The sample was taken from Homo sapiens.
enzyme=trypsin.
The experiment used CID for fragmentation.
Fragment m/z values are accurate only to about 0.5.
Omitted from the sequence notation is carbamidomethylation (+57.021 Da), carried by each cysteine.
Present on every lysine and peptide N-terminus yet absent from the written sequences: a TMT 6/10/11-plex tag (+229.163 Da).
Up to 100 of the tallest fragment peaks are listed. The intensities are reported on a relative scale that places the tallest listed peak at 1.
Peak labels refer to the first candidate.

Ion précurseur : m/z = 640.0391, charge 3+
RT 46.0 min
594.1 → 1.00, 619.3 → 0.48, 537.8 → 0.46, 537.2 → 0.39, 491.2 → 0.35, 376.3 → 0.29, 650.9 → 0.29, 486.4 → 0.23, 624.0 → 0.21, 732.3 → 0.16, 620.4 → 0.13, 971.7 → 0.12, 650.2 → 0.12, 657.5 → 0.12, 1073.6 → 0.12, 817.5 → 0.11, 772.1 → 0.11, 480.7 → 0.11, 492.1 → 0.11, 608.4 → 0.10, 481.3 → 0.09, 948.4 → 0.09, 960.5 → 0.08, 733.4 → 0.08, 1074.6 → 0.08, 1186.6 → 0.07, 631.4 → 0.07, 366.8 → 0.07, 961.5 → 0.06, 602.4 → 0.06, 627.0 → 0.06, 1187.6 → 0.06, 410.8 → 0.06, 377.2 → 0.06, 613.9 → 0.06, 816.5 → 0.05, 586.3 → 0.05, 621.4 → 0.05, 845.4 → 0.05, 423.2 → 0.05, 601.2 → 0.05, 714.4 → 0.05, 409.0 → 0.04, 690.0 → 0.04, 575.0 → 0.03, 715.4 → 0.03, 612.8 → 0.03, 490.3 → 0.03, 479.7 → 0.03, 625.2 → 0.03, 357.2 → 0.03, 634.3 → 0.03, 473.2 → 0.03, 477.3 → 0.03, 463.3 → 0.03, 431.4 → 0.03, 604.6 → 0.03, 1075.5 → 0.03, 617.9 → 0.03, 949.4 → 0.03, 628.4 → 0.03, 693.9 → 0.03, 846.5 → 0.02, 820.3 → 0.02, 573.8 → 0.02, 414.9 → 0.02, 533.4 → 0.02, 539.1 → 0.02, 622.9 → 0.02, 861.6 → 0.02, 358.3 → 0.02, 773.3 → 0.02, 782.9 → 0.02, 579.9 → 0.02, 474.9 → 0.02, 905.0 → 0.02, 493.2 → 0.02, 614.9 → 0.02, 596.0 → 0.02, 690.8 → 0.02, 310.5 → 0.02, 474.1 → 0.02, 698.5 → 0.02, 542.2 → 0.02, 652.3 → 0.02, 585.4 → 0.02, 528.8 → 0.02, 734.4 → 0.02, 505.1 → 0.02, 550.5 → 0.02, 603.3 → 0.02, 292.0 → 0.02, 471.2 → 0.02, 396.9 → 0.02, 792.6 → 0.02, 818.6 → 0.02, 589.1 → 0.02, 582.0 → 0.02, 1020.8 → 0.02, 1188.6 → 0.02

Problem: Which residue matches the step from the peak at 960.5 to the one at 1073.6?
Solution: Between the peaks lies a gap of 113.1, matching leucine or isoleucine (L/I), for which the residue mass is 113.1.

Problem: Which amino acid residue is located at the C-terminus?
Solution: The residue is lysine (K).

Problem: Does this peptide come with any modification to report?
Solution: The answer is no.

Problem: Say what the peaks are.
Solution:
- y1 +K, 376.3
- y2 +D, 491.2
- y3 +Q, 619.3
- y5 +II, 845.4
- b7, 960.5
- b7++, 480.7
- b8 +L, 1073.6
- b8++, 537.2
- b10++ +II, 650.2
- y2-H2O, 473.2
- y8++ or b9++, 594.1
- b5 or y4, 732.3
- b12++ or y12-H2O++, 772.1
- y1 13C, 377.2
- y2 13C, 492.1
- y3 13C, 620.4
- y5 13C, 846.5
- b7 13C, 961.5
- b8 13C, 1074.6

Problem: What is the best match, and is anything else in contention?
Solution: QTTGDEVLIIQDK (0.99)

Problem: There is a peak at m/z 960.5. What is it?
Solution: m/z 960.5 is assigned as b7, that is, the first 7 residues (QTTGDEV), charge 1+.

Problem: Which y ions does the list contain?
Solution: y1, y2, y3 and y5.

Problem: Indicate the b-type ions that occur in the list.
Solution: b7, b8 and b10.

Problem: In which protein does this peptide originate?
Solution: Dystonin (DST, Q03001), residues 5680 to 5692.